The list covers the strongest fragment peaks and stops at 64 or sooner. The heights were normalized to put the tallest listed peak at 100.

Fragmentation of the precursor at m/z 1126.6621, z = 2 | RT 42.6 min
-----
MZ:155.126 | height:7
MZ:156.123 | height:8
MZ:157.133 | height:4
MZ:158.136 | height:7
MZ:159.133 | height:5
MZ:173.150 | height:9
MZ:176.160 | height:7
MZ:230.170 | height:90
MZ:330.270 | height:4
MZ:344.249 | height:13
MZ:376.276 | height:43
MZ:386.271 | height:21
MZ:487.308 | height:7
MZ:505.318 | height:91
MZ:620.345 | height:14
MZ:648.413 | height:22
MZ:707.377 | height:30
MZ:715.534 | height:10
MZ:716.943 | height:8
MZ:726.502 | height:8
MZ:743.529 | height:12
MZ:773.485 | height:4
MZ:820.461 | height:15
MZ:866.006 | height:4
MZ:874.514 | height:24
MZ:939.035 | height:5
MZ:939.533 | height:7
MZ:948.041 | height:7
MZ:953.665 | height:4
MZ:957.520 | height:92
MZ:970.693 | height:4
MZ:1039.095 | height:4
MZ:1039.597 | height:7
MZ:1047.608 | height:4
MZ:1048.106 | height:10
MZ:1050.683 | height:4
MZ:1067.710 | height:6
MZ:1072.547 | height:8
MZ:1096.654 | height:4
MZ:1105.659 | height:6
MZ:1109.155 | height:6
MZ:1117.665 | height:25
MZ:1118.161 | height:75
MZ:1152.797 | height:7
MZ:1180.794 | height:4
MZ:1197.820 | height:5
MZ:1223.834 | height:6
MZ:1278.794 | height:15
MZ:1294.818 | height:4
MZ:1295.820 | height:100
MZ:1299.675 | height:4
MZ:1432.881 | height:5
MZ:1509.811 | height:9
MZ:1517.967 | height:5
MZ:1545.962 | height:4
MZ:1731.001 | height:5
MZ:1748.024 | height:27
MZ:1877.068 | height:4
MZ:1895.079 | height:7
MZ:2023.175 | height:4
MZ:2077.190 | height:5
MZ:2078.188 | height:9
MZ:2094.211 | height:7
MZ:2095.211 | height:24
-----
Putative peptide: [+229.1629]-RK[+229.1629]PLNIDHLSDEK[+229.1629] - 0.99
Chemical formula: C91[13C]12H173N24[15N]3O28
Precursor mass error: -7.1 ppm
Bonds covered: 11 of 12
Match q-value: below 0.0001
Precursor neutral mass: 2251.310 Da
Fragment annotation: 230.170 is intact tag, 376.276 is y1, 386.271 is b1, 487.308 is y2-H2O, 505.318 is y2, 620.345 is y3, 648.413 is b7^2+, 707.377 is y4, 715.534 is a2, 716.943 is b8^2+, 726.502 is b2-NH3, 743.529 is b2, 773.485 is b9^2+, 820.461 is y5, 866.006 is b11-NH3^2+, 874.514 is b11^2+, 939.035 is b12^2+, 939.533 is b12^2+ isotope, 953.665 is b4, 957.520 is y6, 1050.683 is b5-NH3, 1067.710 is b5, 1072.547 is y7, 1117.665 is precursor-H2O^2+, 1118.161 is precursor-NH3^2+, 1152.797 is a6, 1180.794 is b6, 1278.794 is b7-NH3, 1295.820 is b7, 1299.675 is y9, 1432.881 is b8, 1509.811 is y11, 1517.967 is a9, 1545.962 is b9, 1731.001 is b11-NH3, 1748.024 is b11, 1877.068 is b12

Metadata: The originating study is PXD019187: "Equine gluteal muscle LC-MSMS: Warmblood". Taxonomy: Equus caballus. Recorded for this sample: strain: Warmblood; material: gluteus medius muscle; mixed groups: myofibrillar myopathy and control horses in one TMT10 set; extract: RIPA buffer protein extract, tryptic peptides. Digestion of the proteins employed trypsin. Instrument | Q Exactive HF.